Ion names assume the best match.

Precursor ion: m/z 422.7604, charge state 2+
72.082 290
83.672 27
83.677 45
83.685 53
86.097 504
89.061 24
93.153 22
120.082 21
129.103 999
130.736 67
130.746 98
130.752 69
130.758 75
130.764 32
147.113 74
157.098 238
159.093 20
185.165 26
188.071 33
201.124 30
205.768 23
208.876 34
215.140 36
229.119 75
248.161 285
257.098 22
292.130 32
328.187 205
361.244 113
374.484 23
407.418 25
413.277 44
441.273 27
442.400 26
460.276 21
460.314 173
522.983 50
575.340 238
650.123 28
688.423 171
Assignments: 147.113 [y(1) +K]; 248.161 [y(2) +T]; 361.244 [y(3) +I]; 460.314 [y(4) +V]; 575.340 [y(5) +D]; 688.423 [y(6) +I]; 157.098 [b(2) +GV]; 129.103 [a(2)]; 201.124 [int. ID-CO]; 215.140 [int. IT]; 229.119 [int. ID]; 328.187 [int. VID]; 441.273 [int. IDVI]; 72.082 [imm. V]; 86.097 [imm. L/I]
Proposed peptide: GVIDVITK (confident)
PTMs: none
Molecular formula: C38H69N9O12
Theoretical neutral mass: 843.5066 Da
Intensity explained: 79%
Source protein: Solute carrier family 25 member 32 (SLC25A32, Q9H2D1)
Protein positions: 261-268
Organism: Homo sapiens
Observed mass: 843.506 Da
Order not shown by the fragments: G1-V2

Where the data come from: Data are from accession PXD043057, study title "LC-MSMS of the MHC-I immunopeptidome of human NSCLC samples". The sample comes from Homo sapiens. Sample details: material: lung tumor tissue; clinical group: non-small cell lung carcinoma; extract: MHC class I immunoprecipitation (W6/32), eluted peptides. Digestion enzyme: none used. These spectra were measured on orbitrap.